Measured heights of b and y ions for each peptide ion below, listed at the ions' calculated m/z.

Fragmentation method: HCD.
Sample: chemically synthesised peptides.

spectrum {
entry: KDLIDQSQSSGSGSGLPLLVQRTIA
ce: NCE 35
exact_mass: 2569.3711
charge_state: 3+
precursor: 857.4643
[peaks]
203.139; 4 (y2)
244.129; 9 (b2)
357.213; 8 (b3)
460.288; 9 (y4)
470.297; 13 (b4)
505.821; 20 (y9++)
585.324; 7 (b5)
588.346; 22 (y5)
687.415; 33 (y6)
713.383; 6 (b6)
724.337; 6 (b15++)
800.499; 34 (y7)
913.583; 9 (y8)
928.473; 8 (b8)
1010.636; 100 (y9)
1015.505; 4 (b9)
1102.537; 3 (b10)
1447.666; 3 (b15)
}

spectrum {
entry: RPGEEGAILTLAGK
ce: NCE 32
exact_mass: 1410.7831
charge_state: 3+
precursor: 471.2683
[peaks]
147.113; 11 (y1)
194.631; 1 (y4++)
204.134; 23 (y2)
245.155; 1 (y5++)
254.161; 7 (b2)
275.171; 37 (y3)
285.138; 1 (b5++)
301.697; 3 (y6++)
311.183; 1 (b3)
313.648; 7 (b6++)
349.167; 10 (b7++)
358.239; 2 (y7++)
388.255; 25 (y4)
405.709; 4 (b8++)
440.225; 11 (b4)
462.251; 3 (b9++)
489.303; 63 (y5)
512.775; 2 (b10++)
569.268; 7 (b5)
602.387; 72 (y6)
626.289; 43 (b6)
697.326; 100 (b7)
715.471; 15 (y7)
786.508; 2 (y8)
810.410; 40 (b8)
843.530; 2 (y9)
923.495; 3 (b9)
1024.542; 1 (b10)
}

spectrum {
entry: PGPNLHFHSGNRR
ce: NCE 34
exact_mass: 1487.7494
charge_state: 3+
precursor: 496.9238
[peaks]
155.081; 19 (b2)
175.119; 18 (y1)
295.162; 2 (y5++)
308.664; 1 (b6++)
331.220; 2 (y2)
363.691; 6 (y6++)
366.177; 2 (b4)
382.198; 2 (b7++)
437.226; 14 (y7++)
450.727; 1 (b8++)
479.261; 4 (b5)
502.284; 2 (y4)
505.755; 28 (y8++)
562.297; 21 (y9++)
589.316; 4 (y5)
616.320; 3 (b6)
619.318; 26 (y10++)
657.826; 2 (b12++)
667.845; 48 (y11++)
696.356; 100 (y12++)
726.375; 3 (y6)
763.389; 1 (b7)
873.444; 1 (y7)
}

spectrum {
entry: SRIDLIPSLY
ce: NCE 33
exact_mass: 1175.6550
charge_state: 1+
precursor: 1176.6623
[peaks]
182.081; 1 (y1)
244.140; 8 (b2)
295.165; 5 (y2)
357.224; 4 (b3)
382.197; 2 (y3)
472.251; 100 (b4)
479.250; 32 (y4)
585.336; 45 (b5)
592.334; 5 (y5)
698.420; 40 (b6)
795.472; 1 (b7)
882.504; 6 (b8)
995.588; 15 (b9)
1089.630; 1 (y9)
}

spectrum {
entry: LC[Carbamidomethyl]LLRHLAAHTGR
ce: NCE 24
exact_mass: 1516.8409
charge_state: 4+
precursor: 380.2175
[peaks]
175.119; 15 (y1)
232.140; 4 (y2)
235.627; 7 (y4++)
271.146; 8 (y5++)
274.122; 9 (b2)
306.664; 5 (y6++)
333.188; 15 (y3)
363.206; 8 (y7++)
377.888; 11 (y10+++)
395.894; 3 (b10+++)
397.229; 9 (b6++)
415.583; 43 (y11+++)
431.736; 3 (y8++)
468.926; 100 (y12+++)
470.247; 10 (y4)
524.808; 2 (b9++)
541.284; 13 (y5)
566.328; 10 (y10++)
612.321; 9 (y6)
656.391; 3 (b5)
}

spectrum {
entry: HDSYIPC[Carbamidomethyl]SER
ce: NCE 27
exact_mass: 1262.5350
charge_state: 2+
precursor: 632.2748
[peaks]
175.119; 8 (y1)
253.093; 88 (b2)
304.162; 1 (y2)
324.642; 1 (y5++)
340.125; 14 (b3)
391.194; 2 (y3)
503.188; 19 (b4)
551.224; 2 (y4)
616.273; 46 (b5)
648.277; 100 (y5)
713.325; 1 (b6)
761.361; 19 (y6)
873.356; 1 (b7)
924.424; 18 (y7)
1011.456; 73 (y8)
1089.431; 2 (b9)
1126.483; 52 (y9)
}

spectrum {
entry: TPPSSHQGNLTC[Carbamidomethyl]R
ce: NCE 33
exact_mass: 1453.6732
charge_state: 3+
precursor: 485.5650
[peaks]
175.119; 10 (y1)
199.108; 16 (b2)
335.150; 3 (y2)
424.706; 5 (y7++)
436.197; 6 (y3)
493.235; 7 (y8++)
536.751; 6 (y9++)
549.281; 4 (y4)
580.267; 12 (y10++)
628.794; 100 (y11++)
663.324; 5 (y5)
677.320; 9 (y12++)
720.346; 16 (y6)
848.404; 7 (y7)
}

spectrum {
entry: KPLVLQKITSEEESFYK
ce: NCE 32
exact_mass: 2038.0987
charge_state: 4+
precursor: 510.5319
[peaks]
147.113; 58 (y1)
226.155; 16 (b2)
272.642; 6 (y4++)
310.176; 81 (y2)
339.239; 22 (b3)
370.241; 6 (b10+++)
404.276; 3 (b7++)
438.307; 78 (b4)
454.226; 5 (y11+++)
457.245; 34 (y3)
460.818; 8 (b8++)
499.284; 3 (b13+++)
544.277; 100 (y4)
551.392; 24 (b5)
554.858; 22 (b10++)
619.379; 34 (b11++)
673.319; 68 (y5)
679.450; 25 (b6)
683.901; 20 (b12++)
802.362; 30 (y6)
807.545; 7 (b7)
920.629; 6 (b8)
}